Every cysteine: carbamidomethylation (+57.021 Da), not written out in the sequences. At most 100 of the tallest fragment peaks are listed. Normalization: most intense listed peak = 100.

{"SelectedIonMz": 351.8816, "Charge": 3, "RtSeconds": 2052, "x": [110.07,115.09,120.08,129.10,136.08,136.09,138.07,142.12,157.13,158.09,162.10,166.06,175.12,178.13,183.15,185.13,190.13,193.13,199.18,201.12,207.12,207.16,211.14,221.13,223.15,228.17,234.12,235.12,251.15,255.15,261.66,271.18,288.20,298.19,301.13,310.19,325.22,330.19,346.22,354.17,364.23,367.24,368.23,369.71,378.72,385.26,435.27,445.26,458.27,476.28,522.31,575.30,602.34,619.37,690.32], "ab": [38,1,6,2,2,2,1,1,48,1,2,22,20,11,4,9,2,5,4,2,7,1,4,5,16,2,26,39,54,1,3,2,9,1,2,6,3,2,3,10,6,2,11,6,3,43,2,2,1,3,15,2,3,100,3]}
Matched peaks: Imm-H = 110.07 | a2 = 157.13 | y1-NH3 = 158.09 | y1 = 175.12 | internal PL-CO = 183.15 | b2 = 185.13 | y3²⁺ = 193.13 | internal HP-CO = 207.12 | internal PL = 211.14 | internal LH-CO = 223.15 | internal HP = 235.12 | internal LH = 251.15 | y4²⁺ = 261.66 | y2-NH3 = 271.18 | y2 = 288.20 | y5²⁺ = 310.19 | internal LLH = 364.23 | y3-H2O = 367.24 | y3-NH3 = 368.23 | y6²⁺ = 378.72 | y3 = 385.26 | b4 = 435.27 | internal PHPL = 445.26 | y4 = 522.31 | y5-NH3 = 602.34 | y5 = 619.37
Possible identities:
* ALLHPHPLR: near certain, 99%
Mods: none
Molecular formula: C49H80N16O10
Calculated mass: 1052.6243 Da
Cleavages seen: 7 of 8
Observed mass: 1052.623 Da
Order not fixed by the main ion series: A1-L2

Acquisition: The sample is from Homo sapiens. Fragmentation type: HCD.